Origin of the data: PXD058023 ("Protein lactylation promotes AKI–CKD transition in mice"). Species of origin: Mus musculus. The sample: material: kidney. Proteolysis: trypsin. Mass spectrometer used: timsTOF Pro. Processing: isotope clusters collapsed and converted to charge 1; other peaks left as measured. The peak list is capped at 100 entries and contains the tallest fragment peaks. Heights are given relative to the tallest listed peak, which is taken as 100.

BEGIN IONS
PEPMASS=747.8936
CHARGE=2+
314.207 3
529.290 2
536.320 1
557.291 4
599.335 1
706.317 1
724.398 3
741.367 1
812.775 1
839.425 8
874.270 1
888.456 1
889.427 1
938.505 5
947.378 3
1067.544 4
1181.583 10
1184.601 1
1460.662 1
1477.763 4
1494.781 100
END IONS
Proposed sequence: IK[Lactyl]NEVDSTLTFR - 90%
Mods: lactylation on K2 | Precursor mass error: +0.0 ppm | Explained intensity: 87% | Organism: Mus musculus | Residues the ladder does not order: I1-K2, S7-T8, L9-R12
Matched peaks:
p	1494.781
y10	1181.583
y7	839.425
y8	938.505
b4	557.291
y9	1067.544
y6	724.398
b2	314.207
y4	536.320